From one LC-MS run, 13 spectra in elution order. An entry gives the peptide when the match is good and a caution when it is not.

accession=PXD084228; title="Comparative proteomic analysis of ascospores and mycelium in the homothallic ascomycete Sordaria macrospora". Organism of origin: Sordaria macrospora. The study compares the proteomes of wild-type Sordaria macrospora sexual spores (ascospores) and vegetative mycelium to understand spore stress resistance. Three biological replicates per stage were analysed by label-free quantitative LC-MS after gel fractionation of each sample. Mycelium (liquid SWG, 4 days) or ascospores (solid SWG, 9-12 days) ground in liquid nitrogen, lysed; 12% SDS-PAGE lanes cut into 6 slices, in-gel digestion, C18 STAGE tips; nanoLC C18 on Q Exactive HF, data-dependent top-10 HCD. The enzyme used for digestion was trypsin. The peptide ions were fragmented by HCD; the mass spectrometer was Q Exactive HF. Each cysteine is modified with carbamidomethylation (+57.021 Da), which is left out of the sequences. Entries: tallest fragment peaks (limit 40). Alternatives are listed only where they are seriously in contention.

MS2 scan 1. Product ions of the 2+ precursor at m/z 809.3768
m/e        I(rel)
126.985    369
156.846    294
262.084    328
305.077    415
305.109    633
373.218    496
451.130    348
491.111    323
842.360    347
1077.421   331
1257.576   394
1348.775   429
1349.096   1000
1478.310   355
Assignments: 373.218 y3 +PTR; 1257.576 y11; 262.084 b3 +GGM(+15.99); 842.360 b9-H2O
Candidate sequences:
  GGM(+15.99)VADNQATFHPTR - 0.60

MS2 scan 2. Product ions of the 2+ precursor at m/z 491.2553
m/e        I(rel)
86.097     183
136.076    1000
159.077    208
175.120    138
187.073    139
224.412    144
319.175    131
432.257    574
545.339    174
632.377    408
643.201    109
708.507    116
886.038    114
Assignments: 175.120 y1 +R; 319.175 y3 +SG; 432.257 y4 +I; 545.339 y5 +I; 632.377 y6 +S; 187.073 b2 +GE; 159.077 a2; 86.097 L/I immonium; 136.076 Y immonium
Candidate sequences:
  GEYSIISGR - 0.99

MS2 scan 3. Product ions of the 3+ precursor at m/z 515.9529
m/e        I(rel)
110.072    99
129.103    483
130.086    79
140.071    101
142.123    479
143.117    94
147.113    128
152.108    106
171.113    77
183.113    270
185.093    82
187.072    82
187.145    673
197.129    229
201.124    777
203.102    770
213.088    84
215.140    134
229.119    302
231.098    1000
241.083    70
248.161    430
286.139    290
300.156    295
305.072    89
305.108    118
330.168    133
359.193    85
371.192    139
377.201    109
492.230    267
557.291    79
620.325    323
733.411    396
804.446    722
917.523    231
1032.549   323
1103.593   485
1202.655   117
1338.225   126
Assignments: 147.113 y1 +K; 248.161 y2 +T; 377.201 y3 +E; 492.230 y4 +D; 620.325 y5 +K; 733.411 y6 +L; 804.446 y7 +A; 917.523 y8 +I; 1032.549 y9 +D; 1103.593 y10 +A; 1202.655 y11 +V; 215.140 b2 +IT; 129.103 y1-H2O; 130.086 y1-NH3; 359.193 y3-H2O; 197.129 b2-H2O; 187.145 a2; 143.117 int. VA-CO; 171.113 int. VA; 187.072 int. AD; 201.124 int. EV-CO; 203.102 int. TE-CO; 213.088 int. TE-H2O; 229.119 int. EV; 231.098 int. TE; 286.139 int. VAD; 300.156 int. EVA; 330.168 int. TEV; 371.192 int. ADIA
Candidate sequences:
  ITEVADIALKDETK - 0.99

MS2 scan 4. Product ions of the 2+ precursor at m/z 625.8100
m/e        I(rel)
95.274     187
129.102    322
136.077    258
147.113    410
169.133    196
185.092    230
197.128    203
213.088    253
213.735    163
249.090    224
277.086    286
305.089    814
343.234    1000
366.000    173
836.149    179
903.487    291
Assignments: 147.113 y1 +K; 343.234 y3 +PV; 903.487 y8; 277.086 b2 +M(+15.99)E; 129.102 y1-H2O; 213.088 b2-CH4SO; 249.090 a2; 169.133 int. PV-CO; 197.128 int. PV
Candidate sequences:
  M(+15.99)EADGFIQPVK - 0.90

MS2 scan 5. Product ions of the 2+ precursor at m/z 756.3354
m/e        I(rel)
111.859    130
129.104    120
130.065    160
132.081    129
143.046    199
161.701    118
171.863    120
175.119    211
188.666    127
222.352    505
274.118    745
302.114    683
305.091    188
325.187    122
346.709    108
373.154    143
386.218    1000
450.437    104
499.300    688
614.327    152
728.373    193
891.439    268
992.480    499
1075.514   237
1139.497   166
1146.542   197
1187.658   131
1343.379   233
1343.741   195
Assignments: 175.119 y1 +R; 386.218 y3 +PN; 499.300 y4 +L; 614.327 y5 +D; 728.373 y6 +N; 891.439 y7 +Y; 992.480 y8 +T; 1139.497 y9 +M(+15.99); 302.114 b2 +DW; 373.154 b3 +A; 1075.514 y9-CH4SO; 274.118 a2; 325.187 int. LPN
Candidate sequences:
  DWAM(+15.99)TYNDLPNR - 0.99

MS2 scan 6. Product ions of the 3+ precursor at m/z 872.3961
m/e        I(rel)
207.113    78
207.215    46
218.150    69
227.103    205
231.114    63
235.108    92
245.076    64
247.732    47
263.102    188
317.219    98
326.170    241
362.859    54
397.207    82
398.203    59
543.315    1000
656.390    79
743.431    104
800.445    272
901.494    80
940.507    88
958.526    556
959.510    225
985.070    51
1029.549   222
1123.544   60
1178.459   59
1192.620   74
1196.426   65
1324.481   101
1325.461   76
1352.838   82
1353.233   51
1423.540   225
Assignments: 218.150 y2 +AK; 317.219 y3 +V; 543.315 y5 +PE; 656.390 y6 +L; 743.431 y7 +S; 800.445 y8 +G; 901.494 y9 +T; 958.526 y10 +G; 1029.549 y11 +A; 1192.620 y12 +Y; 1324.481 b12; 1423.540 b13 +V; 940.507 y10-H2O; 207.113 int. YA-CO; 227.103 int. PE; 235.108 int. YA; 245.076 int. DE; 263.102 int. FD; 326.170 int. PEV; 397.207 int. PEVA
Candidate sequences:
  GAFDETCEHYGGVYAGTGSLPEVAK - 0.90

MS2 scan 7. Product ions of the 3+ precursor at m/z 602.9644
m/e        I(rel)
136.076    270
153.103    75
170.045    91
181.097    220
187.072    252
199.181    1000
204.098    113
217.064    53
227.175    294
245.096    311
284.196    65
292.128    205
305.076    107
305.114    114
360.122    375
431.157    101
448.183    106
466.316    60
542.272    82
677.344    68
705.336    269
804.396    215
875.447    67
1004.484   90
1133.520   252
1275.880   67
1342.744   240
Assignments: 204.098 y2 +NA; 448.183 y4 +PM(+15.99); 227.175 b2 +LL; 284.196 b3 +G; 187.072 y2-NH3; 431.157 y4-NH3; 199.181 a2; 245.096 int. PM(+15.99); 292.128 int. GAY; 136.076 Y immonium
Candidate sequences:
  LLGAYLHYVAEEPM(+15.99)NA - 0.90

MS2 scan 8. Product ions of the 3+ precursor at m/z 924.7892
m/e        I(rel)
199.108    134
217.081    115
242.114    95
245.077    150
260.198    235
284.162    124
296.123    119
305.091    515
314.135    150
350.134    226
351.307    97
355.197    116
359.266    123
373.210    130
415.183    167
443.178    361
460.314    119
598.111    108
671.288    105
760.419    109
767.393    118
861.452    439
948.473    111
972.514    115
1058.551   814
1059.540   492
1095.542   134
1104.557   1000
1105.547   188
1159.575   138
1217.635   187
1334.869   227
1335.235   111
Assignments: 260.198 y2 +LK; 359.266 y3 +V; 460.314 y4 +T; 760.419 y7 +DNA; 1104.557 y10 +DQT; 1217.635 y11 +I; 373.210 b4; 972.514 y9-NH3; 284.162 b3-H2O; 355.197 b4-H2O; 948.473 b9-H2O; 1095.542 b10-H2O; 296.123 int. PTD-H2O; 314.135 int. PTD; 443.178 int. PTDE; 671.288 int. PTDEID
Candidate sequences:
  LTSAIDTTYFPTDEIDQTDNATVLK - 0.90

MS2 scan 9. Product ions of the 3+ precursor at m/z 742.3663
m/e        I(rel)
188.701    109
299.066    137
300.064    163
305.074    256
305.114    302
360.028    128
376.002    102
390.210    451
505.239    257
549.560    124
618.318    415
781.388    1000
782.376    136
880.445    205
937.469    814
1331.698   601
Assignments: 390.210 y4; 505.239 y5 +D; 618.318 y6 +I; 781.388 y7 +Y; 880.445 y8 +V; 937.469 y9 +G
Candidate sequences:
  VASEDLPDAFSGVGVYIDAGSR - 0.90

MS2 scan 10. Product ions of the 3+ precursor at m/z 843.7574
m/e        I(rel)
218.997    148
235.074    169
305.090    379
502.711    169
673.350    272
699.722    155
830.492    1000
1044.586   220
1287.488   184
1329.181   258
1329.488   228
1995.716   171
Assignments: 830.492 y8; 1044.586 y10 +DV; 235.074 b2 +M(+15.99)S
Candidate sequences:
  M(+15.99)SSFGDM(+15.99)IALSDVVDVPTATIISK - 0.60

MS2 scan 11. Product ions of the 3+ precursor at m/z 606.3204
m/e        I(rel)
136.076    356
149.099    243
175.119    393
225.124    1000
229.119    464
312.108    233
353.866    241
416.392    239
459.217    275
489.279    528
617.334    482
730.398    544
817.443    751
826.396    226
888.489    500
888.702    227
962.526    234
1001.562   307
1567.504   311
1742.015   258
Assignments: 175.119 y1 +R; 489.279 y4 +SNI; 617.334 y5 +Q; 817.443 y7 +SL; 888.489 y8 +A; 1001.562 y9 +L; 730.398 y13(2+); 225.124 b2-H2O; 229.119 int. LD; 136.076 Y immonium
Candidate sequences:
  (+42.01)-SLDPPTYLASLQSNIR - 0.90

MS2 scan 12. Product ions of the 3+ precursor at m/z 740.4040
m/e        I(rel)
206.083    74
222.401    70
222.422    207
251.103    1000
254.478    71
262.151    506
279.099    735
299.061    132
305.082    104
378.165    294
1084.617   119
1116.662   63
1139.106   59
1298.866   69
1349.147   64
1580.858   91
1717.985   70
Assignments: 262.151 y2 +SR; 1084.617 y10; 279.099 b2 +DY; 378.165 b3 +V; 251.103 a2
Candidate sequences:
  DYVLSCGALRPLLTLLGDSR - 0.60

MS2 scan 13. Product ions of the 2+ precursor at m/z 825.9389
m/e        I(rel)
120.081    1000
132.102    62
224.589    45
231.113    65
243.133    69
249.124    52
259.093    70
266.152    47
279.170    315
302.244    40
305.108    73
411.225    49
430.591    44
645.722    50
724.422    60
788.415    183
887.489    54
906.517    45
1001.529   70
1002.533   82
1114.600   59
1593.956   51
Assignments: 132.102 y1 +L; 279.170 y2 +F; 788.415 b7; 887.489 b8 +V; 1001.529 b9 +N; 1114.600 b10 +L; 243.133 int. LE; 259.093 int. EE; 120.081 F immonium; 1002.533 b9+i
Candidate sequences:
  YPVSVLEVNLEEFL - 0.90